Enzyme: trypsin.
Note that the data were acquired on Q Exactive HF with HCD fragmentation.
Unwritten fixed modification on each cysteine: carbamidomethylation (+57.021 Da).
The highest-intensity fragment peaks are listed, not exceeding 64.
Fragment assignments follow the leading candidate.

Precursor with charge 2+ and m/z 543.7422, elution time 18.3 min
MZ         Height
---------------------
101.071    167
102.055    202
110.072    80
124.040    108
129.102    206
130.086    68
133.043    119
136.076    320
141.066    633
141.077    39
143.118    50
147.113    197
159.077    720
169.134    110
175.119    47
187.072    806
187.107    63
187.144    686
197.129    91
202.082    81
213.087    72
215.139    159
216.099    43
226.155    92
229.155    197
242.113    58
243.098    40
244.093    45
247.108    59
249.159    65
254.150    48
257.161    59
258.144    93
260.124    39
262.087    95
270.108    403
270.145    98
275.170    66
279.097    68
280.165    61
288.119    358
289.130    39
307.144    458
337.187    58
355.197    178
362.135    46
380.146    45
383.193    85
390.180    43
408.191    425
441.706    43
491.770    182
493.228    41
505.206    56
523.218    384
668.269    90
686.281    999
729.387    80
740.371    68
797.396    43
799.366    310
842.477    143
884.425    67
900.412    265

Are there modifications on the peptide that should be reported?
No, there is none to report.

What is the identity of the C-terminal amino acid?
The residue is lysine (K).

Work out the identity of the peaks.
{"102.055": "imm(E)", "129.102": "y1-H2O", "130.086": "y1-NH3", "133.043": "imm(C(cam))", "136.076": "imm(Y)", "147.113": "y1", "159.077": "a2", "187.072": "b2", "187.144": "int(TL-CO)", "197.129": "int(TL-H2O)", "215.139": "int(TL)", "260.124": "a3", "262.087": "int(TC)", "270.108": "b3-H2O", "279.097": "int(YD)", "288.119": "b3", "307.144": "y2", "362.135": "int(YDT-H2O)", "380.146": "int(YDT)", "383.193": "b4-H2O", "390.180": "y3-H2O", "408.191": "y3", "441.706": "y7-H2O^2", "493.228": "int(TLYD)", "505.206": "y4-H2O", "523.218": "y4", "668.269": "y5-H2O", "686.281": "y5", "799.366": "y6", "900.412": "y7"}

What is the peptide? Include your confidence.
GETLYDTCK (prob. 0.99)

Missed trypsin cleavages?
Zero.